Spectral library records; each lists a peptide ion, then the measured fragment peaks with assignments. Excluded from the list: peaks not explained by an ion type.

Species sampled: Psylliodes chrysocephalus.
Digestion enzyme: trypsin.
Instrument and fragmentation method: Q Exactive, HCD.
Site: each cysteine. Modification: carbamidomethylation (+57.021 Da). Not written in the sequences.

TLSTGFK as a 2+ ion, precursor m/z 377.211
74.061 16 a1
84.081 20 imm. K-17
86.097 92 imm. L/I
120.081 19 imm. F
129.102 23 y1-18
130.086 9 y1-17
147.113 18 y1
187.144 100 a2
197.128 5 b2-18
215.139 29 b2
294.177 2 y2
351.199 9 y3
368.204 3 p-18(2+)
368.703 18 p-17(2+)
452.246 3 y4
539.281 32 y5
652.364 3 y6
Confidence: near certain, 99%

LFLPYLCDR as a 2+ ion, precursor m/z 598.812
86.097 70 imm. L/I
120.081 31 imm. F
136.076 28 imm. Y
175.119 27 y1
233.126 7 internal PY-28
233.165 70 a2
261.124 5 internal PY
261.159 82 b2
412.192 44 y6(2+)
450.175 5 y3
468.735 9 y7(2+)
563.259 18 y4
726.322 13 y5
823.377 100 y6
936.460 16 y7
Confidence: near certain, 99%

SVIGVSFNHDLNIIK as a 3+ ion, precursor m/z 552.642
120.081 28 imm. F
129.102 15 y1-18
130.086 11 y1-17
147.113 16 y1
157.097 4 internal GV
159.113 100 a2
171.112 6 internal IG
187.108 34 b2
226.119 6 internal GVS-18
228.134 3 internal LN
244.129 4 internal GVS
260.197 14 y2
262.118 5 internal FN
557.305 4 y9(2+)
592.309 3 y10-17(2+)
600.405 3 y5
600.823 16 y10(2+)
650.357 6 y11(2+)
670.357 4 y12-17(2+)
678.867 29 y12(2+)
715.437 5 y6
735.411 21 y13(2+)
755.416 13 b14(2+)
852.503 4 y7
966.539 7 y8
1200.635 4 y10
Confidence: near certain, 99%

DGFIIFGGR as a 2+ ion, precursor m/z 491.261
86.097 85 imm. L/I
120.081 100 imm. F
173.055 5 b2
175.119 8 y1
199.181 7 internal II-28
227.176 9 internal II
233.165 11 internal FI-28
261.160 6 internal FI
272.136 4 y3-17
289.162 11 y3
292.130 4 a3
320.124 45 b3
405.214 3 a4
419.204 4 y4-17
433.207 8 b4
436.230 40 y4
549.314 58 y5
662.399 30 y6
Confidence: near certain, 99%

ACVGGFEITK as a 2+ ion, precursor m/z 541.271
84.081 8 imm. K-17
86.097 45 imm. L/I
120.081 21 imm. F
129.102 14 y1-18
130.087 5 y1-17
133.043 5 imm. C(cam)
147.113 19 y1
204.080 30 a2
232.075 100 b2
232.111 16 internal CV-28
248.160 17 y2
260.106 5 internal CV
331.143 6 b3
361.244 10 y3
391.159 13 internal GGFE
505.750 4 y9(2+)
694.378 10 y6
751.399 69 y7
850.468 56 y8
Confidence: near certain, 99%